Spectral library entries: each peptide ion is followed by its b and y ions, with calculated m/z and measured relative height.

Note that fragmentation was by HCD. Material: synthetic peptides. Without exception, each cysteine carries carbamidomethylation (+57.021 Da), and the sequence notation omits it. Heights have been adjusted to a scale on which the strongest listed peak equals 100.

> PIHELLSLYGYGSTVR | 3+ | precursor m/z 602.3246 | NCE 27
- 175.119 : 7 (y1)
- 211.144 : 9 (b2)
- 341.680 : 8 (y6^2+)
- 352.211 : 3 (b6^2+)
- 395.727 : 4 (b7^2+)
- 451.722 : 12 (y8^2+)
- 462.267 : 12 (y4)
- 477.246 : 4 (b4)
- 519.289 : 76 (y5)
- 590.330 : 9 (b5)
- 682.352 : 35 (y6)
- 703.414 : 13 (b6)
- 739.373 : 100 (y7)
- 790.446 : 33 (b7)
- 797.915 : 5 (y14^2+)
- 902.437 : 32 (y8)
- 903.530 : 17 (b8)
- 1066.593 : 4 (b9)
- 1102.553 : 4 (y10)
- 1123.615 : 11 (b10)

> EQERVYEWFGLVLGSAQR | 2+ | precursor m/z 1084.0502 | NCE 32
- 175.119 : 79 (y1)
- 258.108 : 16 (b2)
- 303.178 : 6 (y2)
- 461.247 : 5 (y4)
- 518.268 : 30 (y5)
- 543.252 : 24 (b4)
- 631.352 : 35 (y6)
- 642.321 : 6 (b5)
- 662.801 : 7 (b10^2+)
- 730.421 : 15 (y7)
- 768.878 : 6 (b12^2+)
- 805.384 : 14 (b6)
- 890.978 : 57 (y15^2+)
- 900.526 : 45 (y9)
- 934.427 : 68 (b7)
- 955.500 : 9 (y16^2+)
- 1019.529 : 100 (y17^2+)
- 1047.595 : 28 (y10)
- 1120.506 : 15 (b8)
- 1233.674 : 77 (y11)
- 1267.574 : 7 (b9)
- 1362.716 : 17 (y12)
- 1437.680 : 7 (b11)
- 1525.780 : 30 (y13)
- 1536.748 : 18 (b12)
- 1624.848 : 9 (y14)

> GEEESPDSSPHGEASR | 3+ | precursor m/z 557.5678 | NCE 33
- 175.119 : 3 (y1)
- 187.071 : 43 (b2)
- 316.114 : 9 (b3)
- 328.659 : 7 (y6^2+)
- 333.188 : 7 (y3)
- 377.186 : 13 (y7^2+)
- 420.702 : 3 (y8^2+)
- 464.218 : 23 (y9^2+)
- 519.252 : 21 (y5)
- 521.731 : 16 (y10^2+)
- 570.257 : 100 (y11^2+)
- 613.773 : 53 (y12^2+)
- 656.311 : 11 (y6)
- 678.295 : 12 (y13^2+)
- 742.816 : 11 (y14^2+)
- 753.364 : 38 (y7)
- 840.396 : 8 (y8)
- 927.428 : 10 (y9)
- 1042.455 : 7 (y10)
- 1139.508 : 6 (y11)